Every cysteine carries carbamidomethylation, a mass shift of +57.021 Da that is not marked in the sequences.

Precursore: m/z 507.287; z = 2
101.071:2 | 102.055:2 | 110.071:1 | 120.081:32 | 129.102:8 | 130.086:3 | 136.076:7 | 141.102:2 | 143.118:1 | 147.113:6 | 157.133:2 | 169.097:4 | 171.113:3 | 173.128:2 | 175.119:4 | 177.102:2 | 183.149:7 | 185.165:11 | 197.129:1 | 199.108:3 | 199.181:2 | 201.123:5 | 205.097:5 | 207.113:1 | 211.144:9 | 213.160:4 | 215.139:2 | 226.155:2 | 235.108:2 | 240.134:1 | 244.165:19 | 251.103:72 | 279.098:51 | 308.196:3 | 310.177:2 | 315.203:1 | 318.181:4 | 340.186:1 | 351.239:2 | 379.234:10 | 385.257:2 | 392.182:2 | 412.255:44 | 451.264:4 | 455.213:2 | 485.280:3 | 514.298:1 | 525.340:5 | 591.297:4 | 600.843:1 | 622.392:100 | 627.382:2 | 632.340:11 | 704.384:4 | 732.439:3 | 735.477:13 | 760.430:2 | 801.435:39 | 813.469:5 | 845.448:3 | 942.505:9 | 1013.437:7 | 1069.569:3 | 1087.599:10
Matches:
  DYIPLPAPK, high
Formula: C49H76N10O13 | Intensity explained: 64% | Neutral mass: 1012.559 Da | Order not fixed by the main ion series: D1-Y2
Fragment matches: 622.392 = y6, 251.103 = a2, 279.098 = b2, 412.255 = y4, 244.165 = y2, 735.477 = y7, 379.234 = internal-PLPA, 211.144 = internal-IP, 129.102 = y1-18, 183.149 = internal-IP-28, 136.076 = imm(Y), 147.113 = y1, 525.340 = y5, 169.097 = internal-PA, 130.086 = y1-17, 308.196 = internal-PLP, 141.102 = internal-PA-28, 226.155 = y2-18, 392.182 = b3, 315.203 = y3

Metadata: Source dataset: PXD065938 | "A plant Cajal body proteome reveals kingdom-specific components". Sample organism: Nicotiana benthamiana. Formaldehyde-fixed leaves; FANS then FAPS of CoilinA-GFP particles, ultracentrifugation; or TurboID biotin labelling with streptavidin enrichment. SDS-PAGE in-gel digestion, C18 StageTips; nanoLC-MS/MS on Exploris 480 (top20 HCD) or Q Exactive HF (top7). Experimental condition: material: leaf nuclear fractions and isolated Cajal bodies; extract: fluorescence-activated sorted nuclei and particles, crosslink reversed; method: label-free, Orbitrap Exploris 480, top20 HCD; pooled peak list. The protease used was trypsin. Note that fragments of known charge are reported as if singly charged.